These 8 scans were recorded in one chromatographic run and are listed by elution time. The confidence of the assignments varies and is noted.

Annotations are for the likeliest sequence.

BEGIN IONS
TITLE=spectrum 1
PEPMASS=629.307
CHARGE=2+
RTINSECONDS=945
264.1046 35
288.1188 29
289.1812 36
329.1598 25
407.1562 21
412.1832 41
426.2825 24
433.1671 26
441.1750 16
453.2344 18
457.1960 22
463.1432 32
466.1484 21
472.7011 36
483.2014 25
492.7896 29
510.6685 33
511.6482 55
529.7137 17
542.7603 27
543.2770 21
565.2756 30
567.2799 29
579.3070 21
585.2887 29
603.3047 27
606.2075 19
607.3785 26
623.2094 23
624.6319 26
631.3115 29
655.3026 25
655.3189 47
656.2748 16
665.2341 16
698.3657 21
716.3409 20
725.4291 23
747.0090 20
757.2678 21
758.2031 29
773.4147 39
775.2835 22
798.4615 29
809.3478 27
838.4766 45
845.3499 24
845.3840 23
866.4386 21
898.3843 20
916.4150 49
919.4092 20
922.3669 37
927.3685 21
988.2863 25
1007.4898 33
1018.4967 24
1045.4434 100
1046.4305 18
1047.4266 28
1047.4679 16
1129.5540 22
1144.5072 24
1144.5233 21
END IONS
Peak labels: {"289.1812": "y3", "585.2887": "y7", "716.3409": "y8", "845.3840": "y9", "916.4150": "y10", "1045.4434": "y11", "1144.5233": "y12", "898.3843": "b9", "567.2799": "y7-H2O", "655.3189": "b6-H2O", "809.3478": "b8-H2O"}
Interpretation: LVEAEMD(-18.01)GAAAAK
How sure: low
Alternative assignments: LVEAE(-18.01)MDGAAAAK (very low)
Too few site-determining ions to place the modification firmly.

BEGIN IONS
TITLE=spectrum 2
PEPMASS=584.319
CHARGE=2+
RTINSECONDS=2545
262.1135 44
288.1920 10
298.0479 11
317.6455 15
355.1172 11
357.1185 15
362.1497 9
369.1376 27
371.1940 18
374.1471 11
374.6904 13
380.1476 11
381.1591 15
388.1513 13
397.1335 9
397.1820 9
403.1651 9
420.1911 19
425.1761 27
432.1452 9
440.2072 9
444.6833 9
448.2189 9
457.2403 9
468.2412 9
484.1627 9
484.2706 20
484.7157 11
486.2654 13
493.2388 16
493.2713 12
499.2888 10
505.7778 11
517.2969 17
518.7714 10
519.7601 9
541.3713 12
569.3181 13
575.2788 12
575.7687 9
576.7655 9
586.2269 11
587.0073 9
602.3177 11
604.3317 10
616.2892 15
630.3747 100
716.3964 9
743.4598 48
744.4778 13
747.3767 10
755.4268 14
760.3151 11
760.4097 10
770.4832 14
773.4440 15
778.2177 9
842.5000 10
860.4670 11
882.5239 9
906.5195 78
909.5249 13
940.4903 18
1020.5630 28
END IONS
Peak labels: {"517.2969": "y4", "630.3747": "y5", "743.4598": "y6", "906.5195": "y7", "1020.5630": "y8", "262.1135": "b2", "425.1761": "b3", "499.2888": "y4-H2O", "397.1820": "a3", "484.2706": "int. IIEQ"}
Interpretation: FNYIIEQIK
How sure: fairly high
Alternative assignments: FNYLLEQLK (very low)
These differ only by I and L, which have the same mass.
Backbone bonds with an ion: 5 of 8

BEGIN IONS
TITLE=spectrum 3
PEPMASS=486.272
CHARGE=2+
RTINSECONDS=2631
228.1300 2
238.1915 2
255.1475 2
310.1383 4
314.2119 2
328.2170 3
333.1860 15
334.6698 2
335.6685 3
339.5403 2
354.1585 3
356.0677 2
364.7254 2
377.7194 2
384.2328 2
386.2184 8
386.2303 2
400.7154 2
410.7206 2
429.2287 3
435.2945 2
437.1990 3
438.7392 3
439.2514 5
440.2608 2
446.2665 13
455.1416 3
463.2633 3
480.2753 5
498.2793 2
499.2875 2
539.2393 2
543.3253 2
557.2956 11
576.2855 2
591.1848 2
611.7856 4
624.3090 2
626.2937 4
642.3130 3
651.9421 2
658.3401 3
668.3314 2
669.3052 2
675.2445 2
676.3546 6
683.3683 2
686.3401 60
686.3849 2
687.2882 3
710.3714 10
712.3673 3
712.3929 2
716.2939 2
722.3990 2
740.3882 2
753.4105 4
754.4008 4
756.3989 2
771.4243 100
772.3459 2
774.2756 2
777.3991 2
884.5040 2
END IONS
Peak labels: {"333.1860": "y3", "446.2665": "y4", "557.2956": "y5", "658.3401": "y6", "771.4243": "y7", "386.2184": "y7^2", "884.5040": "y8", "314.2119": "b3", "753.4105": "y7-H2O", "754.4008": "y7-NH3", "722.3990": "b7-H2O", "328.2170": "int. ILT", "439.2514": "int. ILTE(-18.01)"}
Interpretation: SILTE(-18.01)LTGR
How sure: low
Alternative assignments: SILT(-18.01)ELTGR (very low)
Too few site-determining ions to place the modification firmly.

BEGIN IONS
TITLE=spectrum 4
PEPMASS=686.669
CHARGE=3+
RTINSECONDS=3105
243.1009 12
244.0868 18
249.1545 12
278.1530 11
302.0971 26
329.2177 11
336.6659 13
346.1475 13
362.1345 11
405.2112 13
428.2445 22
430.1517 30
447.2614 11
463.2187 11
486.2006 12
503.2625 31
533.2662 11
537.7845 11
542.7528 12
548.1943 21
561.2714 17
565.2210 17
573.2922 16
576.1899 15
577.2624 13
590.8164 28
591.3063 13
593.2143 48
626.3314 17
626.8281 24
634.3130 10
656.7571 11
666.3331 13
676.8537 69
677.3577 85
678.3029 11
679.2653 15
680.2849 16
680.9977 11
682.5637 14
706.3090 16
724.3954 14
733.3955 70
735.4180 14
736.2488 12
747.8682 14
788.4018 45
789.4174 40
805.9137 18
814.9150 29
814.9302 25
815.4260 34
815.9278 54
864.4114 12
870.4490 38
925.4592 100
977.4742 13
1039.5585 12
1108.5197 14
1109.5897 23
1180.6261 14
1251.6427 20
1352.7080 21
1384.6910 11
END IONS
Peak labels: {"788.4018": "y7", "925.4592": "y8", "1109.5897": "y10", "1180.6261": "y11", "590.8164": "y11^2", "1251.6427": "y12", "626.3314": "y12^2", "1352.7080": "y13", "676.8537": "y13^2", "733.3955": "y14^2", "814.9302": "y15^2", "302.0971": "b3", "430.1517": "b4", "593.2143": "b5", "706.3090": "b6", "428.2445": "y4-H2O", "724.3954": "y14-H2O^2", "805.9137": "y15-H2O^2", "870.4490": "y16-NH3^2", "576.1899": "b5-NH3", "565.2210": "a5", "678.3029": "a6", "680.9977": "precursor-NH3^3", "405.2112": "int. QYL", "626.8281": "y12^2 isotope", "677.3577": "y13^2 isotope", "815.4260": "y15^2 isotope", "815.9278": "y15^2 2nd isotope"}
Interpretation: AN(+0.98)DQYLTAAAIHNLDEAVK
How sure: fairly high
Backbone bonds with an ion: 9 of 18

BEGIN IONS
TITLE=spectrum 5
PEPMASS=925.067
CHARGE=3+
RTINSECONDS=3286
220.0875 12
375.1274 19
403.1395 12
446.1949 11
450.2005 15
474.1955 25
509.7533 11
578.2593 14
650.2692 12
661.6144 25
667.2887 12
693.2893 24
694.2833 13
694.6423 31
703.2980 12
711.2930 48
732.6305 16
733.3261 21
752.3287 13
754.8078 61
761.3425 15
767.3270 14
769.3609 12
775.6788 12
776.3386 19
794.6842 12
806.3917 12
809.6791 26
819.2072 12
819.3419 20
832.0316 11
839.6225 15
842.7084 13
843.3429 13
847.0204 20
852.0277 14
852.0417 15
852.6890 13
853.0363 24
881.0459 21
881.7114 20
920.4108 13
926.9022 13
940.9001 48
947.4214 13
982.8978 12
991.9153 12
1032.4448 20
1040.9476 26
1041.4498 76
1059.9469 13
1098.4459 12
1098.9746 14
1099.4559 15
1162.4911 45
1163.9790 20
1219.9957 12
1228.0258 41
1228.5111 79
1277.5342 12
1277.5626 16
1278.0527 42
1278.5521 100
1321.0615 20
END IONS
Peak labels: {"220.0875": "y2", "450.2005": "y4", "578.2593": "y5", "693.2893": "y6", "711.2930": "b13^2", "754.8078": "b14^2", "940.9001": "b17^2", "1040.9476": "b19^2", "1162.4911": "b21^2", "1228.0258": "b22^2", "1277.5626": "b23^2", "1321.0615": "b24^2", "982.8978": "b18-NH3^2", "1032.4448": "b19-NH3^2", "474.1955": "int. VDQM"}
Interpretation: GHNDEDSLTHTDVSPFQTVDQMVSN
How sure: fairly high
Backbone bonds with an ion: 9 of 24 | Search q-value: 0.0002

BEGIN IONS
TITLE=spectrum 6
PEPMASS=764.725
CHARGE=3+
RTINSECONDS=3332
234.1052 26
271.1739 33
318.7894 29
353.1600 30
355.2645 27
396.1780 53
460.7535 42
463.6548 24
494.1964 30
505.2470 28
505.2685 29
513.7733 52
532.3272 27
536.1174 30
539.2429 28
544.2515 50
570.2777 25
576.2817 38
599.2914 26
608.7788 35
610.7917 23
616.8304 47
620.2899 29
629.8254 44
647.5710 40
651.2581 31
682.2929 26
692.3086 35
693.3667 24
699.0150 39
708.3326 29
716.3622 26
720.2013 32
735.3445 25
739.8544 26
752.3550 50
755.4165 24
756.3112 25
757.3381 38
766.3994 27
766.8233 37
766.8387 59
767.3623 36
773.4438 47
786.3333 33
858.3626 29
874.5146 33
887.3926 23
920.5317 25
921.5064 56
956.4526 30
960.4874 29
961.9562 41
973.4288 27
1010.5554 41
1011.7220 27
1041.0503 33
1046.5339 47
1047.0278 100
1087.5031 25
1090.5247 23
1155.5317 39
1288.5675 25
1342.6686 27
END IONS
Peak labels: {"773.4438": "y6", "460.7535": "y7^2", "960.4874": "y15^2", "1046.5339": "y17^2", "505.2470": "b9^2", "1155.5317": "b10-NH3", "1047.0278": "y17^2 isotope"}
Interpretation: LSTALEHQEYISFLEDLKR
How sure: medium

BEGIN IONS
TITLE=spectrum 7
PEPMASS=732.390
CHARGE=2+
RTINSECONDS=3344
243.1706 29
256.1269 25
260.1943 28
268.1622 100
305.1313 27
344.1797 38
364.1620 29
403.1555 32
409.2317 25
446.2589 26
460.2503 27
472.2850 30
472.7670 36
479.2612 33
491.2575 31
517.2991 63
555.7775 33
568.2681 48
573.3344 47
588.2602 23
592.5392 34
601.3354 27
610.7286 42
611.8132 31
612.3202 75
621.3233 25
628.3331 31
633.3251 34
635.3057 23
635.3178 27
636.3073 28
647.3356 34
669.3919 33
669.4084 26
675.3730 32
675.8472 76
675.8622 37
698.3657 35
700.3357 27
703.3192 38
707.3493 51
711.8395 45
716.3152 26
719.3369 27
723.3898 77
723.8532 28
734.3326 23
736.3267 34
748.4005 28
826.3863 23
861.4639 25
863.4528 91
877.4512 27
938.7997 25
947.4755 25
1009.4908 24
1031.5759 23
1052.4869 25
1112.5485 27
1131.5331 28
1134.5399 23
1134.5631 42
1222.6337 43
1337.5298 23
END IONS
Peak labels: {"260.1943": "y2", "446.2589": "y4", "517.2991": "y5", "863.4528": "y8", "1222.6337": "y11", "647.3356": "y12^2", "675.8622": "y13^2", "601.3354": "b6", "748.4005": "b7", "243.1706": "y2-NH3", "628.3331": "y6-NH3", "1009.4908": "y9-NH3", "573.3344": "a6", "723.3898": "precursor-H2O^2", "268.1622": "int. ALT(-18.01)"}
Interpretation: IGALT(-18.01)YFAQADALK
How sure: fairly high
Backbone bonds with an ion: 8 of 13 | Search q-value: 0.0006

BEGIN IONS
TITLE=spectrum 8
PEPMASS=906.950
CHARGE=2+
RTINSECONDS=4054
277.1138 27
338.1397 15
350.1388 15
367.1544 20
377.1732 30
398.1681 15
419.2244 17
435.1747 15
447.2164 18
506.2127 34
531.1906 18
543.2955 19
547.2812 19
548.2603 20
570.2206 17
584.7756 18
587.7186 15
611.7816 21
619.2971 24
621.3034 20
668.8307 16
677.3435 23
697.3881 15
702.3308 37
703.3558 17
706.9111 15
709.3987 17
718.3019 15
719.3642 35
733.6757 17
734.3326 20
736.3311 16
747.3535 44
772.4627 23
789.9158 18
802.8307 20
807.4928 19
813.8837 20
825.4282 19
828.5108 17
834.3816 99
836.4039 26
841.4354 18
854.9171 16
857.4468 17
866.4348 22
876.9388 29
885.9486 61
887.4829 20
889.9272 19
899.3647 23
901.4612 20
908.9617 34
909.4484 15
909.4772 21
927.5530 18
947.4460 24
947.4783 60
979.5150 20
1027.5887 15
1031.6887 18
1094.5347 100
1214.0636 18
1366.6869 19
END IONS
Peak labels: {"377.1732": "y3", "506.2127": "y4", "619.2971": "y5", "747.3535": "y6", "834.3816": "y7", "947.4783": "y8", "1094.5347": "y9", "1366.6869": "y11", "447.2164": "b4", "548.2603": "b5", "719.3642": "b6", "866.4348": "b7", "979.5150": "b8", "702.3308": "b6-NH3", "419.2244": "a4"}
Interpretation: GIFETK(+43.01)FLSQIESDR
How sure: fairly high
Backbone bonds with an ion: 9 of 14 | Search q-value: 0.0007

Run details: Recorded for this sample: organism: Macaca fascicularis; material: sperm. Digested with trypsin. Instrument for these spectra: timsTOF Pro.